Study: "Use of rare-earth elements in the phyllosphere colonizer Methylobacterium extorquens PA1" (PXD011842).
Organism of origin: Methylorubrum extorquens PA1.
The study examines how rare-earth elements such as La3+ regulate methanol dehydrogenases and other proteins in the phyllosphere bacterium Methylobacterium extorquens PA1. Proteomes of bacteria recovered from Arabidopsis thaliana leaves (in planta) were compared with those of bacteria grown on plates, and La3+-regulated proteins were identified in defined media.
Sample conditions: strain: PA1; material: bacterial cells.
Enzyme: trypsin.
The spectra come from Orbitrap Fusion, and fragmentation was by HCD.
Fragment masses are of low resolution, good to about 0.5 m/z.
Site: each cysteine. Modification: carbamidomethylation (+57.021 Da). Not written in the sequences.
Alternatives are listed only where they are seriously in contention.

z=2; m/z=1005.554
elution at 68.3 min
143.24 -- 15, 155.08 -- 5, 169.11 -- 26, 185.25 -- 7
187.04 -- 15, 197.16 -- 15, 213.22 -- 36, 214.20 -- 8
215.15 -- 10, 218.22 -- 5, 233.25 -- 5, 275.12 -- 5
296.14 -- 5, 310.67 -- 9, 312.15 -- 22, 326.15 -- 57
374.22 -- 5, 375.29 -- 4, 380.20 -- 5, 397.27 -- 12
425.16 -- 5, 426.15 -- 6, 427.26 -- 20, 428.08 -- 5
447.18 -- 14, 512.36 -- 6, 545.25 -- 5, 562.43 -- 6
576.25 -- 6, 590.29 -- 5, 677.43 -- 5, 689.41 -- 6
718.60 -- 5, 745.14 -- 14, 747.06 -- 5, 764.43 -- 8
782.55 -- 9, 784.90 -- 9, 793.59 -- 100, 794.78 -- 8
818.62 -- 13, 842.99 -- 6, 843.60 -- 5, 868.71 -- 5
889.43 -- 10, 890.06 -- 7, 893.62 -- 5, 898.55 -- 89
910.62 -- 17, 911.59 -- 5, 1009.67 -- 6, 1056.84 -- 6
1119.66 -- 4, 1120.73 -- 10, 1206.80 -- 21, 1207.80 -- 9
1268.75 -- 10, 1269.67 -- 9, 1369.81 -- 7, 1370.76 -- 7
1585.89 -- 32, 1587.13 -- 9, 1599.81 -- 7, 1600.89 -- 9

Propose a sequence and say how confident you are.
VIIVPGYGMAVAQAQHSLR (very high)

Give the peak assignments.
ion	m/z
y15^2	793.59
b3	326.15
b2	213.22
y15	1585.89
y8	910.62
y14^2	745.14
b16^2	818.62
a4	397.27
y12	1268.75
b8-NH3	782.55
y12 isotope	1269.67
a2	185.25
b6-NH3	562.43
y16^2	842.99
y9	1009.67
y4	512.36
y8-NH3	893.62
y8 isotope	911.59
y3	375.29

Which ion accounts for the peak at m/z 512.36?
m/z 512.36 is identified as y4, representing the last 4 residues (HSLR), charge 1+.

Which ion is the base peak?
The peak at m/z 793.59 is y15^2: the last 15 residues (PGYGMAVAQAQHSLR), charge 2+.

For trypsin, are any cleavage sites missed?
The peptide contains none.